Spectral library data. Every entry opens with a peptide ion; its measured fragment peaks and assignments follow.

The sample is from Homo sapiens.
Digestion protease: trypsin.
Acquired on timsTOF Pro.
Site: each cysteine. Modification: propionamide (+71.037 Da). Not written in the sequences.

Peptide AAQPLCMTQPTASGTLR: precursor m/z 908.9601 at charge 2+
> moz 271.141 | i 6 | assignment b3
> moz 339.203 | i 4 | assignment int(QPL)
> moz 357.200 | i 3
> moz 385.195 | i 8
> moz 411.205 | i 5
> moz 423.221 | i 4
> moz 440.174 | i 4
> moz 446.272 | i 6 | assignment y4
> moz 453.286 | i 7
> moz 481.289 | i 7
> moz 482.280 | i 4
> moz 499.722 | i 4
> moz 506.290 | i 4
> moz 508.744 | i 4
> moz 524.262 | i 4
> moz 533.314 | i 5 | assignment y5
> moz 543.257 | i 5
> moz 551.341 | i 4
> moz 597.298 | i 4
> moz 599.267 | i 12
> moz 617.280 | i 6 | assignment int(PLCMT)
> moz 634.313 | i 5
> moz 634.330 | i 4
> moz 655.321 | i 7 | assignment b6
> moz 657.331 | i 4
> moz 661.719 | i 4
> moz 669.822 | i 5
> moz 705.382 | i 10 | assignment y7
> moz 708.317 | i 4
> moz 716.864 | i 4 | assignment y13-NH3^2
> moz 717.323 | i 3
> moz 727.329 | i 7
> moz 745.349 | i 7
> moz 746.343 | i 8
> moz 765.383 | i 4 | assignment y14-NH3^2
> moz 773.892 | i 87 | assignment y14^2
> moz 778.330 | i 6
> moz 784.286 | i 4
> moz 786.361 | i 15 | assignment b7
> moz 788.845 | i 4
> moz 797.362 | i 5
> moz 802.443 | i 100 | assignment y8
> moz 828.919 | i 14 | assignment y15-H2O^2
> moz 837.924 | i 4 | assignment y15^2
> moz 838.422 | i 8 | assignment y15^2 iso1
> moz 887.415 | i 6 | assignment b8
> moz 888.412 | i 7
> moz 891.414 | i 4
> moz 900.448 | i 8 | assignment prec-NH3^2
> moz 900.904 | i 5
> moz 902.411 | i 4
> moz 910.898 | i 7
> moz 911.471 | i 9
> moz 930.505 | i 29 | assignment y9
> moz 987.512 | i 5
> moz 997.461 | i 5 | assignment b9-H2O
> moz 1015.470 | i 10 | assignment b9
> moz 1017.463 | i 4
> moz 1031.548 | i 29 | assignment y10
> moz 1162.589 | i 15 | assignment y11
> moz 1336.635 | i 16 | assignment y12
> moz 1354.750 | i 5
> moz 1546.766 | i 13 | assignment y14
> moz 1547.749 | i 4
Certainty: near certain, 99%